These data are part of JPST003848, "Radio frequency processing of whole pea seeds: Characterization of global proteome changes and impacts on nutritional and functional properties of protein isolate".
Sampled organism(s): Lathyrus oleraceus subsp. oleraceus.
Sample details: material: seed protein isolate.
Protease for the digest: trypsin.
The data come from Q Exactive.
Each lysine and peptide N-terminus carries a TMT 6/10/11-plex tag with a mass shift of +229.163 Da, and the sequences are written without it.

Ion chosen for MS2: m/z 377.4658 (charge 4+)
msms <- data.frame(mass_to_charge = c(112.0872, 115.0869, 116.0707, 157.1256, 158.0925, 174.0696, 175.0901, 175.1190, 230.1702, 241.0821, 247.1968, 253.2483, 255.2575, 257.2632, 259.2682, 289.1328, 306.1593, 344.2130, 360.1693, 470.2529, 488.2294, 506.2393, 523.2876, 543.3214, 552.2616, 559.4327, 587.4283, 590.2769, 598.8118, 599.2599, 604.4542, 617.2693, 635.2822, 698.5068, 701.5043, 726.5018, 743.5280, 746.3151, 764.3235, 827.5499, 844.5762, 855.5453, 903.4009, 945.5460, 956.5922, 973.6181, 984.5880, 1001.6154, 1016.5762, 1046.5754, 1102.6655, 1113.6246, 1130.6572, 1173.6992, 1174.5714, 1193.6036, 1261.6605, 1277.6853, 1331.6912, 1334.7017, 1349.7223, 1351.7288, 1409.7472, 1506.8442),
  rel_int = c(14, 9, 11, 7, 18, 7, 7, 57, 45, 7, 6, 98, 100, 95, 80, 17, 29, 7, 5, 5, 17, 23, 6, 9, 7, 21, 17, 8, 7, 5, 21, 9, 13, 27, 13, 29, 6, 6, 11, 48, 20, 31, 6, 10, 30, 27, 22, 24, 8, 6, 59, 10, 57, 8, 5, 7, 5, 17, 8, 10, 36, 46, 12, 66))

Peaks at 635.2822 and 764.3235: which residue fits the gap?
Gap: 129.0413 | Match: glutamate (E) | Residue mass: 129.0426

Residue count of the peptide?
It has 8 residues.

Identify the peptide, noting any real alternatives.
{"KREEEAMR": "firm"}

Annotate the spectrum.
112.0872 -> imm. R-17 | 158.0925 -> y1-17 | 175.1190 -> y1 | 230.1702 -> tag ion | 289.1328 -> y2-17 | 306.1593 -> y2 | 360.1693 -> y3-17 | 488.2294 -> y4-18 | 506.2393 -> y4 | 559.4327 -> a1 | 587.4283 -> b1 | 617.2693 -> y5-18 | 635.2822 -> y5 | 726.5018 -> b2-17 | 743.5280 -> b2 | 746.3151 -> y6-18 | 764.3235 -> y6 | 844.5762 -> a3 | 855.5453 -> b3-17 | 903.4009 -> y7-17 | 973.6181 -> a4 | 984.5880 -> b4-17 | 1001.6154 -> b4 | 1102.6655 -> a5 | 1113.6246 -> b5-17 | 1130.6572 -> b5 | 1506.8442 -> parent

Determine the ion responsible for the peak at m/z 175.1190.
For m/z 175.1190, the assignment is y1: the last residue (R), charge 1+.

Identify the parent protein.
Cupin type-1 domain-containing protein (KIW84_024656, A0A9D5BCZ9, Pisum sativum), residues 584 to 591.